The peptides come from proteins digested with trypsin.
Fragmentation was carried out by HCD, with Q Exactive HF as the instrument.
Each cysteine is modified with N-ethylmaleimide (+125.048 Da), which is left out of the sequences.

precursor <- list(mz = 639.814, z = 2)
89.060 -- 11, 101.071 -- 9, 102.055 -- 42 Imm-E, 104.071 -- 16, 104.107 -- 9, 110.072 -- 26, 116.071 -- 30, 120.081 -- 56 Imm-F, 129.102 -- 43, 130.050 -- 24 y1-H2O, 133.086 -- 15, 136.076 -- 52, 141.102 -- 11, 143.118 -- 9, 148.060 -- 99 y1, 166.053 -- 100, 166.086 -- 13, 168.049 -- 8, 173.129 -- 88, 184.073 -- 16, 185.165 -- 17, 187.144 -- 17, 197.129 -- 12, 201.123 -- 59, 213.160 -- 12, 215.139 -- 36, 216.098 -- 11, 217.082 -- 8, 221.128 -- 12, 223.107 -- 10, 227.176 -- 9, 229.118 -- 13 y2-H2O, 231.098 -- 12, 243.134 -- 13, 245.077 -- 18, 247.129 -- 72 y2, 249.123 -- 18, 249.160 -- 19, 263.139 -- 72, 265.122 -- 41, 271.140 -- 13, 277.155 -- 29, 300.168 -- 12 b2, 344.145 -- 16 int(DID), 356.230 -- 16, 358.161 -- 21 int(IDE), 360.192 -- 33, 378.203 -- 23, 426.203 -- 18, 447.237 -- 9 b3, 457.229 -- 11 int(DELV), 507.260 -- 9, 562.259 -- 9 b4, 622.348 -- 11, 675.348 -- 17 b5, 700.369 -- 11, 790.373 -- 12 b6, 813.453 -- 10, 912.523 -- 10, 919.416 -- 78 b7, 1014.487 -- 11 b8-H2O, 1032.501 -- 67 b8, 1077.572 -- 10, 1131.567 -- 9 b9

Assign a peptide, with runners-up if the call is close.
GK[+114.0429]FDIDELVE
Estimated confidence: 99%